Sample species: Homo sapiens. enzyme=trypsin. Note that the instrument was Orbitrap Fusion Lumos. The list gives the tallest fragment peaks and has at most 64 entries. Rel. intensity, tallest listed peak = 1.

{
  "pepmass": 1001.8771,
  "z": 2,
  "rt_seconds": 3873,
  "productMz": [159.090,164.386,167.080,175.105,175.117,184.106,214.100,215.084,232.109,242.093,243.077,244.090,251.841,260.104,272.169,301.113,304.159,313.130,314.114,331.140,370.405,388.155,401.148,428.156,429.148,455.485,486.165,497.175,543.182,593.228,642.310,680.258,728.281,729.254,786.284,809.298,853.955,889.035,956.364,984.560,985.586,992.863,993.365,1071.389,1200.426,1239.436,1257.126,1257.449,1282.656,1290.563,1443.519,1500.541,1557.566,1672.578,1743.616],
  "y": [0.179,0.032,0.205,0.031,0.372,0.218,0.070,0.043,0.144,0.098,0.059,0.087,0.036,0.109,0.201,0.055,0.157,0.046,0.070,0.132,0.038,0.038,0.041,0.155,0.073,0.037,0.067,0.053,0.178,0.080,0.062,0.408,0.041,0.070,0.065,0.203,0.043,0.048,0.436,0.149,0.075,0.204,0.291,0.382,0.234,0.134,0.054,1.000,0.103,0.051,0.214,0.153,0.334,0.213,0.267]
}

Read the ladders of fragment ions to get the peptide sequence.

Converting the precursor at m/z 1001.8771 (2+) to neutral mass gives 2001.740 Da.

y-ion ladder, read starting at the C-terminus, from H2O plus a proton (19.018):
y1 175.117: +156.099 = R
y2 304.159: +129.042 = E
y4 593.228: +289.069 = a mass that would fit C(+57.02) + E
y5 680.258: +87.030 = S
y6 809.298: +129.040 = E
y7 956.364: +147.066 = F
y8 1071.389: +115.025 = D
y9 1200.426: +129.037 = E
y10 1257.449: +57.023 = G
y11 1443.519: +186.070 = W
y12 1500.541: +57.022 = G
y13 1557.566: +57.025 = G
y14 1672.578: +115.012 = D
y15 1743.616: +71.038 = A
From the last y ion to the intact peptide (MH+): 259.13 = a mass that would fit K + M

b series | from N-terminus | start H+ (1.007):
b2 260.104: +259.097 = a mass that would fit C(+57.02) + V, or M + Q
b3 331.140: +71.036 = A

Putting the steps together: [259.097 Da]ADGGWGEDFES[289.069 Da]ER. This is not a full sequence.

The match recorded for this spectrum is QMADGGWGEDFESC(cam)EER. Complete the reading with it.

QM accounts for the 259.097 gap (calc. 259.099).
C(cam)E accounts for the 289.069 gap (calc. 289.073).
The whole peptide comes to 2001.747 Da, against 2001.740 measured.

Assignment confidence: 99%
Annotated peaks:
imm W: 159.090
y1: 175.117
a2: 232.109
b2-H2O: 242.093
b2-NH3: 243.077
internal-ADG: 244.090
b2: 260.104
y2: 304.159
b3-H2O: 313.130
b3-NH3: 314.114
b3: 331.140
b4-H2O: 428.156
b5-NH3: 486.165
b6-NH3: 543.182
y4: 593.228
y5: 680.258
b7-H2O: 728.281
b7-NH3: 729.254
b8-NH3: 786.284
y6: 809.298
y7: 956.364
precursor-H2O^2: 992.863
precursor-NH3^2: 993.365
y8: 1071.389
y9: 1200.426
y10-H2O: 1239.436
y10: 1257.449
y11: 1443.519
y12: 1500.541
y13: 1557.566
y14: 1672.578
y15: 1743.616